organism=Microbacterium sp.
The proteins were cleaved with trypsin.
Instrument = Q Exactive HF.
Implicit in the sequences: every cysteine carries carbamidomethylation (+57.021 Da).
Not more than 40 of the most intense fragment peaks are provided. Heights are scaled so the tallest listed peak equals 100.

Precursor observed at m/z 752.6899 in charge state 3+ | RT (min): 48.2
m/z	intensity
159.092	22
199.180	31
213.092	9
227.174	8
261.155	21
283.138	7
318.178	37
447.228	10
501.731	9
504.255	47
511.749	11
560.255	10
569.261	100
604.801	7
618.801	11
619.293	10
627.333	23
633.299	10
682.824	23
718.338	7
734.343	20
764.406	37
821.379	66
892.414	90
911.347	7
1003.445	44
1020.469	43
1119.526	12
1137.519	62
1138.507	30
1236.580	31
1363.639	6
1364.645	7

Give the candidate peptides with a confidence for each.
LLERDHEEDVQASTEWGNK (confidence 99%)

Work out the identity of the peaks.
159.092 (imm(W)); 199.180 (a_2); 227.174 (b_2); 261.155 (y_2); 318.178 (y_3); 447.228 (b_7²⁺); 501.731 (y_9-H2O²⁺); 504.255 (y_4); 511.749 (b_8²⁺); 560.255 (b_9-H2O²⁺); 569.261 (b_9²⁺); 618.801 (b_10²⁺); 633.299 (y_5); 682.824 (b_11²⁺); 718.338 (b_12²⁺); 734.343 (y_6); 764.406 (b_6); 821.379 (y_7); 892.414 (y_8); 1003.445 (y_9-NH3); 1020.469 (y_9); 1119.526 (y_10); 1137.519 (b_9); 1236.580 (b_10); 1364.645 (b_11)